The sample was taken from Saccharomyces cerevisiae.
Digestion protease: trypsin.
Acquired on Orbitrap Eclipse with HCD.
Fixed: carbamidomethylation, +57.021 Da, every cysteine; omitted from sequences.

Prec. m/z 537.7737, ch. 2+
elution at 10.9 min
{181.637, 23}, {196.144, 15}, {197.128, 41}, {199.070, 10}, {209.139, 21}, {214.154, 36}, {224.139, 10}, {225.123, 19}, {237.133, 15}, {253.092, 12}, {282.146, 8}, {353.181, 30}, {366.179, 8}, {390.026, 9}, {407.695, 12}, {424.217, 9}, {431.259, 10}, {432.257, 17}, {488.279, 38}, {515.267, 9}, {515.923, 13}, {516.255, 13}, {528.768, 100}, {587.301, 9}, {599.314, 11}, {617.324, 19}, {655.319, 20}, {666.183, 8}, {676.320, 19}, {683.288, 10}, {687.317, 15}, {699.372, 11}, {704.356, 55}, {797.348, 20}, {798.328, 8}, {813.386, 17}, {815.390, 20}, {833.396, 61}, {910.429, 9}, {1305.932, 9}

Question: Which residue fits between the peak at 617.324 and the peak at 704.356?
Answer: Gap of 87.032 observed, consistent with residue mass 87.032 for serine (S).

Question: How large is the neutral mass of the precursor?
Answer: Applying (m/z − 1.00728) × 2 yields 1073.533 Da.

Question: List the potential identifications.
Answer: QIESEGGNLK (confidence 0.99)

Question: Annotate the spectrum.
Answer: p-H2O^2 528.768, y_8 833.396, y_7 704.356, y_5 488.279, a_2 214.154, b_3-H2O 353.181, y_8-H2O 815.390, b_8-H2O 797.348, b_2-NH3 225.123, y_6 617.324, y_6-H2O 599.314, b_2-H2O 224.139, y_4 431.259, b_7-H2O 683.288, b_9-H2O 910.429, b_8-NH3 798.328

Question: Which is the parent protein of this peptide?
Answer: Chromatin modification-related protein EAF7 (EAF7, P53911), residues 344 to 353.